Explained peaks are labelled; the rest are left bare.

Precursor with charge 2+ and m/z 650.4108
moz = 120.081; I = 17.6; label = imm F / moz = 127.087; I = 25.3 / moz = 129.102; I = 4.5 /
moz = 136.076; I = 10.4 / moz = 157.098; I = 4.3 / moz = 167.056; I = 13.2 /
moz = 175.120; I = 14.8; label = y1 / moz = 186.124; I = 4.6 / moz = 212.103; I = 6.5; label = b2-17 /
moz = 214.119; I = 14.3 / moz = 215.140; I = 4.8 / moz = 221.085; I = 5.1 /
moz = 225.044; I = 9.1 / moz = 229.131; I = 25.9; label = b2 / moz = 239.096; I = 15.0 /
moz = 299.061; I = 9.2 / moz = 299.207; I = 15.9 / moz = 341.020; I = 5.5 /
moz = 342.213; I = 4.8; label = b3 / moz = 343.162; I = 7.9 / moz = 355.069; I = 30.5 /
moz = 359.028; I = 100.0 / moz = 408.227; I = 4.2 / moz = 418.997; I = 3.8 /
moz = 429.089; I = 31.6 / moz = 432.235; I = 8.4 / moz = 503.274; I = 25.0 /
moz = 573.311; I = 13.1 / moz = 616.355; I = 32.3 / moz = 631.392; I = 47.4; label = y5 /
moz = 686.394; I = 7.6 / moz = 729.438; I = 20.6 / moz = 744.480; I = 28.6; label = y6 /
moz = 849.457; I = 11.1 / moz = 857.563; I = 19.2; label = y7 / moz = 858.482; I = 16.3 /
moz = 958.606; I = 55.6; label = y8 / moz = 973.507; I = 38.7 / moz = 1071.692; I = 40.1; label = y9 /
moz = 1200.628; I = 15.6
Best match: GK[Carbamyl]LTLLPFLVR
ID confidence: good, 85%
Runners-up: [Carbamyl]-GKLTLLPFLVR [speculative, 5%]
The doubt is over which residue is modified.
Chemical formula: C62H106N16O14
Calculated monoisotopic mass: 1298.8074 Da
Backbone bonds with an ion: 6 of 10
Precursor neutral mass: 1298.807 Da
Order taken from the database: G1-K2, P7-V10

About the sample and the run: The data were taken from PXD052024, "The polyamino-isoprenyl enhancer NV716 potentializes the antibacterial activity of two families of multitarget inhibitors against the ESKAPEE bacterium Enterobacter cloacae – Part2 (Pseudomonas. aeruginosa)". Sample from Pseudomonas aeruginosa BWHPSA046. Sample details: strain: PAO1; material: total cell lysate; extract: streptavidin enrichment of desthiobiotin-clicked proteins. The proteins underwent trypsin digestion. The experiment used Q Exactive Plus as its mass spectrometer. Multiply charged fragments may be listed at their singly charged m/z, since the data were charge-deconvoluted.